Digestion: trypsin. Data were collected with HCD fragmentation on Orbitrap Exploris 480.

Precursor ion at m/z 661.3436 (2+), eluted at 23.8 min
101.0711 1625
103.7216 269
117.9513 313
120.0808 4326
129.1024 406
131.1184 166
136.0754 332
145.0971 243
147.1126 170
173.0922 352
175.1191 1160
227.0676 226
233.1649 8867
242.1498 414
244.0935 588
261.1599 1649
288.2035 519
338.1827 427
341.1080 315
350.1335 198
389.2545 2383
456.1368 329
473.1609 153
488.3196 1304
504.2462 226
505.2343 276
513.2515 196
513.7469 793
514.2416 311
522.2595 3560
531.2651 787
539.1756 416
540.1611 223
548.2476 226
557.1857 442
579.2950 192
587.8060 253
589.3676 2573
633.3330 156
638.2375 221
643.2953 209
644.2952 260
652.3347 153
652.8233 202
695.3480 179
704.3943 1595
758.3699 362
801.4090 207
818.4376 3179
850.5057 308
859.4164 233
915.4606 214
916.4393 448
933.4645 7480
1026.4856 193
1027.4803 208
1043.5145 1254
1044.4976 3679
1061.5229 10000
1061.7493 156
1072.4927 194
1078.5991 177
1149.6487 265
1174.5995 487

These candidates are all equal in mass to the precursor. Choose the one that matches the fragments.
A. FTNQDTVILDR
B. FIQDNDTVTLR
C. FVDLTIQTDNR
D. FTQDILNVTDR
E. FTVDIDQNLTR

Select B (FIQDNDTVTLR). b and y ions matched to peaks: 3 for A, 14 for B, 4 for C, 3 for D and 4 for E.

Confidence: 99%
Labelled peaks: 101.0711 is imm(Q) | 120.0808 is imm(F) | 175.1191 is y1 | 233.1649 is a2 | 242.1498 is internal IQ | 244.0935 is internal QD | 261.1599 is b2 | 288.2035 is y2 | 389.2545 is y3 | 473.1609 is internal QDND | 488.3196 is y4 | 504.2462 is b4 | 522.2595 is y9-H2O 2+ | 531.2651 is y9 2+ | 579.2950 is y10-NH3 2+ | 587.8060 is y10 2+ | 589.3676 is y5 | 652.3347 is precursor-H2O 2+ | 652.8233 is precursor-NH3 2+ | 704.3943 is y6 | 801.4090 is y7-NH3 | 818.4376 is y7 | 915.4606 is y8-H2O | 916.4393 is y8-NH3 | 933.4645 is y8 | 1043.5145 is y9-H2O | 1044.4976 is y9-NH3 | 1061.5229 is y9 | 1174.5995 is y10